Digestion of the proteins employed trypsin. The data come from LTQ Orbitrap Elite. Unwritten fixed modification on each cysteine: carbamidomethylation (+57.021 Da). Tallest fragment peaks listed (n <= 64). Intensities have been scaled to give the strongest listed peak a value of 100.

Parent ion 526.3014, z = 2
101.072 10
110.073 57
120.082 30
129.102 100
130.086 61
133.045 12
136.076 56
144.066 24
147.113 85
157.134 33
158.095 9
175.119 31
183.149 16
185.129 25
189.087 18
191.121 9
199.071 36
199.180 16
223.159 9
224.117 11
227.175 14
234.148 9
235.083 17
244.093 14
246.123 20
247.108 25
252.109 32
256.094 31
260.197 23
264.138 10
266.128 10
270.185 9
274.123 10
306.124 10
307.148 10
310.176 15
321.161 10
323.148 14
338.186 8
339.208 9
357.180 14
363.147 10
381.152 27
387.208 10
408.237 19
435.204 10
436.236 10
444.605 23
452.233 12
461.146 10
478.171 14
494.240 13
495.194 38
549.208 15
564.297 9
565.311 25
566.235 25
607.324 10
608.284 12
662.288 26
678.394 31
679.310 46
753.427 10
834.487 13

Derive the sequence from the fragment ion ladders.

The uncharged mass of the precursor at m/z 526.3014 (2+) is 1050.588 Da.

The y ions, taken from the C-terminus, build up from water plus a proton (19.018):
y1 147.113: +128.095 = K
y2 260.197: +113.084 = L/I
y ion 753.427: +493.230 = an open gap
The last y ion falls 298.17 short of MH+, which corresponds to an open gap

Starting from a proton (1.007), the b series reads from the N-terminus:
b2 185.129: +184.122 = possibly A + L/I
b4 436.236: +251.107 = possibly H + N
b5 564.297: +128.061 = Q
b6 679.310: +115.013 = D
The whole peptide (MH+ - H2O) lies 354.27 above the last b ion, matching an open gap

The complement of y 753.427 lies 114.05 from b 185.129: N
The complement of y 753.427 lies 137.06 from b 436.236: H
The complement of y 260.197 lies 113.10 from b 679.310: L/I

From these steps alone: [184.122 Da]NHQDLLK. Leu and Ile weigh the same, so both are written L.

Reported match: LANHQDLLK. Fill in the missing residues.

184.122: LA, 184.121 by calculation
The peptide's calculated mass is 1050.582 Da.

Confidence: 99%
Labelled peaks: 101.072 = Q immonium, 110.073 = H immonium, 129.102 = y1-H2O, 130.086 = y1-NH3, 147.113 = y1, 157.134 = a2, 185.129 = b2, 260.197 = y2, 323.148 = internal ANH, 357.180 = internal QDL, 381.152 = internal HQD, 408.237 = a4, 436.236 = b4, 494.240 = internal HQDL, 495.194 = internal NHQD, 564.297 = b5, 662.288 = b6-NH3, 679.310 = b6, 753.427 = y6